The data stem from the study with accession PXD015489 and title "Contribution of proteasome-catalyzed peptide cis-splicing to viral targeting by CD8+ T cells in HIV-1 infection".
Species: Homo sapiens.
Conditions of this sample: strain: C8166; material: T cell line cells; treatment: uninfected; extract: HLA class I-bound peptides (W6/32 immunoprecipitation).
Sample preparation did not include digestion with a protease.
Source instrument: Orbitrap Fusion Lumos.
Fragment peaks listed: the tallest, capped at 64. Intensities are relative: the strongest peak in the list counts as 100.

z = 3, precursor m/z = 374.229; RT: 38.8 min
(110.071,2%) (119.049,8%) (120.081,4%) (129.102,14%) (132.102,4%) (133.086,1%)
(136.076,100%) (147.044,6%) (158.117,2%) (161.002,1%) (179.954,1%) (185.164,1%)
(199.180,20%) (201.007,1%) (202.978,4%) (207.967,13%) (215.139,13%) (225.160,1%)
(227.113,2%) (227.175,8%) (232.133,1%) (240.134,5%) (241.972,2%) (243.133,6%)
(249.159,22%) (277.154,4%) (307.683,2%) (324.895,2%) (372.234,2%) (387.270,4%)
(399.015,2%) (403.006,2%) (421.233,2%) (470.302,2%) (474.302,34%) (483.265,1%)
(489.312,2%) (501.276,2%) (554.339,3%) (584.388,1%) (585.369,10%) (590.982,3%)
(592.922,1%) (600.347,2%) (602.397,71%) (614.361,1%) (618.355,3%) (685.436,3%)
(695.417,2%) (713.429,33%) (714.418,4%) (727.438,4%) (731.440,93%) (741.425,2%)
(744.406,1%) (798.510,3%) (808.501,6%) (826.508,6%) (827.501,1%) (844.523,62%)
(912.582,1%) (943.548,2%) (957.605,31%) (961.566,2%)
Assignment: YLLEKSRVL
Confidence: 0.60
Close rivals: YLLEKSRVI (prob. 0.25); YLLEKSRLV (prob. 0.10)
Precursor neutral mass: 1119.665 Da
Ion assignments (top candidate): 132.102 y(1) | 136.076 immonium Y | 199.180 internal-LL-CO | 215.139 internal-LE-CO | 227.175 internal-LL | 243.133 internal-LE | 249.159 a(2) | 277.154 b(2) | 372.234 internal-KSR | 387.270 y(3) | 470.302 y(8)-H2O++ | 474.302 y(4) | 501.276 internal-EKSR | 584.388 y(5)-H2O | 585.369 y(5)-NH3 | 602.397 y(5) | 713.429 y(6)-H2O | 714.418 y(6)-NH3 | 731.440 y(6) | 826.508 y(7)-H2O | 827.501 y(7)-NH3 | 844.523 y(7) | 957.605 y(8)